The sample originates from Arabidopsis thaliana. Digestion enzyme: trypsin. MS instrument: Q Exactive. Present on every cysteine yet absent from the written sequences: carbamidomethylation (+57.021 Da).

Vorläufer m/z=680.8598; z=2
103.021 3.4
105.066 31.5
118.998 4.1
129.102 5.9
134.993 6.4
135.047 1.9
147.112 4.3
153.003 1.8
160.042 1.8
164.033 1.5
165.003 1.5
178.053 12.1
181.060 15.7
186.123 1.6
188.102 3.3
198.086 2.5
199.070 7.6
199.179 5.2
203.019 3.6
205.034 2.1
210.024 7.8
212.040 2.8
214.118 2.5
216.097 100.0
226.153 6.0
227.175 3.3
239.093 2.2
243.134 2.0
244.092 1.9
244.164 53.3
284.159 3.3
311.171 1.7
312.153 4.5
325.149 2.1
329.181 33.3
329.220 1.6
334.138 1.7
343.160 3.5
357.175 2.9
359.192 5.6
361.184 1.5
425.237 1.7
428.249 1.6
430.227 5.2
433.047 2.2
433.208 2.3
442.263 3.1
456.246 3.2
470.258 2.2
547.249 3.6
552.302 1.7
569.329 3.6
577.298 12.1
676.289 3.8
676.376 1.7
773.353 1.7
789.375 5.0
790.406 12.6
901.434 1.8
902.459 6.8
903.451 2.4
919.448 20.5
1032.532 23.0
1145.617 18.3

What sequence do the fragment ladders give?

The neutral mass calculated from the precursor m/z 680.8598 and charge 2+ is 1359.705 Da.

Start at 19.018 (water plus a proton) and follow the y series from the C-terminus:
y1 147.112: +128.094 = K
y2 244.164: +97.052 = P
y3 359.192: +115.028 = D
y4 430.227: +71.035 = A
y5 577.298: +147.071 = F
y7 790.406: +213.108 = a gap that may be G + R, or N + V (this step gives no order)
y8 919.448: +129.042 = E
y9 1032.532: +113.084 = L/I
y10 1145.617: +113.085 = L/I
Between the last y ion and the whole peptide (MH+): 215.10 = a gap that may be N + T, or Q + S (this step gives no order)

The b series goes from the N-terminus, and its starting value is a proton (1.007):
b2 216.097: +215.090 = a gap that may be N + T, or Q + S (this step gives no order)
b3 329.181: +113.084 = L/I
b4 442.263: +113.082 = L/I

So far the sequence reads [gap 215.090]LLE[gap 213.108]FADPK, with masses in place of the unread parts. Leu and Ile weigh the same, so both are written L.

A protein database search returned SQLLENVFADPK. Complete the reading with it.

SQ accounts for the 215.090 gap (calc. 215.091).
NV accounts for the 213.108 gap (calc. 213.111).
Peptide mass: 1359.703 Da (calculated).

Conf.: 99%
Peaks accounted for:
y1-18	129.102
y1	147.112
int(NV-28)	186.123
a2	188.102
b2-18	198.086
b2-17	199.070
int(LL-28)	199.179
int(NV)	214.118
b2	216.097
y2-18	226.153
int(LL)	227.175
int(LE)	243.134
int(EN)	244.092
y2	244.164
b3-18	311.171
b3-17	312.153
int(ENV-18)	325.149
b3	329.181
int(FAD)	334.138
int(ENV)	343.160
int(LEN)	357.175
y3	359.192
int(NVF)	361.184
b4-17	425.237
y4	430.227
int(VFAD)	433.208
b4	442.263
int(LENV)	456.246
int(LLEN)	470.258
y5	577.298
y7	790.406
y8-18	901.434
y8	919.448
y9	1032.532
y10	1145.617